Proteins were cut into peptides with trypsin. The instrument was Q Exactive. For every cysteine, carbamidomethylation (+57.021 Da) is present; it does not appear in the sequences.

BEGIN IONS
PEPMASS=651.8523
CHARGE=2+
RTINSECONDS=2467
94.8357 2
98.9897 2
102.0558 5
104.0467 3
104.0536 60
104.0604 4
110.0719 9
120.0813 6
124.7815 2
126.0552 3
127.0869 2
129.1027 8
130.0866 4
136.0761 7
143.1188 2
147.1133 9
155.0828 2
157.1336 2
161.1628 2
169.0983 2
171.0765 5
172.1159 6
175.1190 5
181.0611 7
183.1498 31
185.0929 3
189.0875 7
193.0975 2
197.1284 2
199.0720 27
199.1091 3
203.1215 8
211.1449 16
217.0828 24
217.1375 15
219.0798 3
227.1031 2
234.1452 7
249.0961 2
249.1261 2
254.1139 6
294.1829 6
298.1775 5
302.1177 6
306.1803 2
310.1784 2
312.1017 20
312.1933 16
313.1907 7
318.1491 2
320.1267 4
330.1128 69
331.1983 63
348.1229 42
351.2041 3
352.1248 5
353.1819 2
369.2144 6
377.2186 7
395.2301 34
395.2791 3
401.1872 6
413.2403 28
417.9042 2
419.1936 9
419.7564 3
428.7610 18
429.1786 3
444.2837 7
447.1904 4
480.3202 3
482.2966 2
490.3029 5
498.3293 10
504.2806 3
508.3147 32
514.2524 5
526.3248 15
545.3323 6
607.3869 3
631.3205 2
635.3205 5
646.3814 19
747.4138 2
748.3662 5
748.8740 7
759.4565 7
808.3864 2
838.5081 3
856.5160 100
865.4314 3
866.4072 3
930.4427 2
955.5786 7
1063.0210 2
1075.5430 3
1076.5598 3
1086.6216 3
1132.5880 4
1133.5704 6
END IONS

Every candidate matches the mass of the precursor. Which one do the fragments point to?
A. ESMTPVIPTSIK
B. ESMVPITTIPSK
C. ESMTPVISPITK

B fits best.

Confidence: very high
Assigned peaks:
a1: 102.0558
M immonium: 104.0536
y1-H2O: 129.1027
y1-NH3: 130.0866
y1: 147.1133
int. PI-CO: 183.1498
int. PS: 185.0929
a2: 189.0875
int. VP: 197.1284
b2-H2O: 199.0720
int. PI: 211.1449
b2: 217.0828
int. SM: 219.0798
y2: 234.1452
int. PIT-H2O: 294.1829
int. IPS: 298.1775
int. PIT: 312.1933
y3-H2O: 313.1907
int. SMV: 318.1491
a3: 320.1267
b3-H2O: 330.1128
y3: 331.1983
b3: 348.1229
int. PITT: 413.2403
a4: 419.1936
y8-H2O^2: 419.7564
y8^2: 428.7610
b4-H2O: 429.1786
y4: 444.2837
b4: 447.1904
int. PITTI: 526.3248
y5: 545.3323
y6: 646.3814
y7: 759.4565
y8-H2O: 838.5081
y8: 856.5160
y9: 955.5786
y10: 1086.6216